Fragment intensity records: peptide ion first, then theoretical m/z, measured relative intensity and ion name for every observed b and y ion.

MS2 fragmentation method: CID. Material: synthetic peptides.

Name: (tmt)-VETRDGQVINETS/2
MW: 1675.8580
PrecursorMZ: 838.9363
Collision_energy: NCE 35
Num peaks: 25
329.24 137 b1
444.24 62 b6++
458.28 250 b2
508.27 125 b7++
557.81 250 b8++
559.33 100 b3
563.27 37 y5
610.30 37 y11++
614.35 337 b9++
662.34 62 y6
671.37 724 b10++
674.82 75 y12++
715.43 275 b4
735.89 999 b11++
786.41 699 b12++
790.39 112 y7
887.48 62 b6
1015.54 100 b7
1114.61 162 b8
1118.54 62 y10
1219.59 300 y11
1227.69 225 b9
1341.73 50 b10
1348.63 112 y12
1470.78 25 b11

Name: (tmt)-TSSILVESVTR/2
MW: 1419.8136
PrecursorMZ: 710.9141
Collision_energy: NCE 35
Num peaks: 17
331.22 250 b1
418.25 150 b2
462.27 999 y4
505.28 300 b3
591.31 250 y5
618.37 549 b4
690.38 500 y6
731.45 849 b5
803.46 400 y7
830.52 599 b6
916.55 250 y8
959.56 999 b7
1003.58 250 y9
1046.59 200 b8
1090.61 599 y10
1145.66 100 b9
1246.71 350 b10

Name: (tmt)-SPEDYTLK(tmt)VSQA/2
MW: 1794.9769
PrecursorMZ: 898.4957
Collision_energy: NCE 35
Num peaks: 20
317.20 158 b1
543.30 123 b3
569.84 18 y8++
658.32 999 b4
691.87 35 y10++
696.89 771 b8++
740.40 35 y11++
746.43 508 b9++
761.47 228 y5
789.94 263 b10++
821.39 123 b5
853.97 894 b11++
874.56 140 y6
922.44 88 b6
975.60 140 y7
1035.52 105 b7
1138.67 859 y8
1253.69 123 y9
1392.78 35 b8
1479.79 368 y11

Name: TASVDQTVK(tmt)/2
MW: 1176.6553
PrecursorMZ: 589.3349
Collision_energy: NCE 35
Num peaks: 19
173.09 20 b2
260.12 20 b3
352.73 20 y4++
359.19 60 b4
376.28 999 y1
410.24 50 y5++
459.78 80 y6++
474.22 180 b5
475.34 509 y2
503.29 260 y7++
538.81 60 y8++
576.39 320 y3
602.28 60 b6
703.33 100 b7
704.45 210 y4
802.39 170 b8
819.48 300 y5
918.55 40 y6
1005.58 40 y7

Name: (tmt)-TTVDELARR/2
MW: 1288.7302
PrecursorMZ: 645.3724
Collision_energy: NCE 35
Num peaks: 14
331.22 106 y2
402.26 35 y3
429.74 12 y7++
432.27 94 b2
480.27 47 y8++
515.34 153 y4
531.33 153 b3
558.32 329 b8++
759.41 47 y6
775.40 153 b5
858.48 24 y7
888.49 82 b6
959.53 94 y8
1115.63 999 b8

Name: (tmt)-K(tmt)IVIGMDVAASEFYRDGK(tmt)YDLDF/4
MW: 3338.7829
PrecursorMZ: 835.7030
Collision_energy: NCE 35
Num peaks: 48
294.22 86 b1++
350.76 114 b2++
400.29 457 b3++
456.84 285 b4++
485.35 228 b5++
543.79 29 y7++
550.87 114 b6++
587.43 57 b1
608.38 999 b7++
657.91 314 b8++
672.29 29 y5
676.00 29 y15+++
679.35 171 y9++
693.43 200 b9++
700.51 86 b2
709.02 86 y16+++
713.74 114 b15+++
728.95 257 b10++
747.36 29 y17+++
752.08 628 b16+++
760.88 29 y10++
771.09 86 b17+++
772.47 143 b11++
791.04 57 y18+++
799.58 514 b3
810.05 57 y19+++
898.94 86 y12++
910.52 57 b13++
912.66 57 b4
942.45 143 y13++
944.53 29 b19+++
969.69 57 b5
977.97 114 y14++
982.87 57 b20+++
992.05 29 b14++
1013.49 314 y15++
1029.55 29 y6
1058.91 29 b22+++
1063.03 599 y16++
1086.57 257 y7
1120.54 143 y17++
1127.62 29 b16++
1186.06 57 y18++
1201.59 29 y8
1214.57 314 y19++
1215.75 171 b7
1271.11 257 y20++
1320.65 57 y21++

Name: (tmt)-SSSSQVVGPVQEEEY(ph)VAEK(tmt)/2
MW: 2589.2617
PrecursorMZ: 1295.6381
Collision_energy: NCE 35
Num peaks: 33
376.28 70 y1
404.23 20 b2
491.27 50 b3
505.32 60 y2
576.36 180 y3
578.30 70 b4
675.42 80 y4
706.36 509 b5
805.43 769 b6
815.38 10 y11++
843.89 20 y12++
893.43 10 y13++
904.49 999 b7
918.45 120 y5
942.96 50 y14++
961.52 320 b8
1047.50 30 y6
1058.57 40 b9
1094.02 20 y17++
1137.54 20 y18++
1157.64 180 b10
1176.54 10 y7
1285.69 20 b11
1414.74 90 b12
1433.64 10 y9
1532.71 90 y10
1543.78 90 b13
1629.76 220 y11
1672.82 40 b14
1686.78 709 y12
1785.85 220 y13
1884.92 90 y14
1915.85 30 b15

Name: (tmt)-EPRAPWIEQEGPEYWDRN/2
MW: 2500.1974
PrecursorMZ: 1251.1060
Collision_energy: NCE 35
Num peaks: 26
359.21 17 b1
612.37 68 b3
683.40 34 b4
733.39 17 b10++
753.33 102 y5
861.38 17 y13++
874.94 17 b13++
956.48 34 b14++
966.54 17 b6
979.43 34 y7
1036.45 339 y8
1049.52 34 b15++
1072.00 999 y17++
1079.62 85 b7
1107.03 102 b16++
1165.49 68 y9
1185.08 356 b17++
1208.66 288 b8
1293.55 68 y10
1336.72 34 b9
1422.59 17 y11
1465.76 440 b10
1522.79 34 b11
1748.88 169 b13
1818.81 51 y14
1889.85 51 y15